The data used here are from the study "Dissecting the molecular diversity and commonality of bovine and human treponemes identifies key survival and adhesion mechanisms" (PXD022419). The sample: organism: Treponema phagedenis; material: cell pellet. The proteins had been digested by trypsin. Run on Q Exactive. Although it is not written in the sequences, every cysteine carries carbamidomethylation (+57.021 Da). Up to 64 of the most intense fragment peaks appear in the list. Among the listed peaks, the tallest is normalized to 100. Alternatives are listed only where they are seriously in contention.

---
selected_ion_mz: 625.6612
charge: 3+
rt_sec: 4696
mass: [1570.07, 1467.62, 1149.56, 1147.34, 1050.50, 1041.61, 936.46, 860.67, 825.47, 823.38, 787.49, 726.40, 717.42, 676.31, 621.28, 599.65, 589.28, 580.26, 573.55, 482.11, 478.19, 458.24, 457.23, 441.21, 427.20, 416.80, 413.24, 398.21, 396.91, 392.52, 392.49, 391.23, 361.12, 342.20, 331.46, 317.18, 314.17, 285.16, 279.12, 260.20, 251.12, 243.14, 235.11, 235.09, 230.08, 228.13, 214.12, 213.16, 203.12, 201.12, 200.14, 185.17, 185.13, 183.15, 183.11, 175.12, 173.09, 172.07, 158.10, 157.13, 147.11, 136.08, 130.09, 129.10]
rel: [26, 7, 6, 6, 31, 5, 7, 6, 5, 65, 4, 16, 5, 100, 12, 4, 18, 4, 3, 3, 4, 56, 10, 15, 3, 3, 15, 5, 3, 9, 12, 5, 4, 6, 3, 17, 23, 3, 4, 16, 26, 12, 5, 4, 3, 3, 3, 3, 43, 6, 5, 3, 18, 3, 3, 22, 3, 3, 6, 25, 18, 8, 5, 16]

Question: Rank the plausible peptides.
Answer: ALEVIEAVNLFSMPADR, probability 99%

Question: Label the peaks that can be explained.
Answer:
y1+	175.12
y4+	458.24
y5+	589.28
y6+	676.31
y7+	823.38
y8+	936.46
y9+	1050.50
b2+	185.13
b3+	314.17
b4+	413.24
b7+	726.40
b8+	825.47
y4-NH3+	441.21
a2+	157.13
internal VI-CO	185.17
internal NL-CO	200.14
internal VI	213.16
internal VN	214.12
internal NL	228.13
internal FS	235.11
internal LE	243.14
internal AVN	285.16
internal LEV	342.20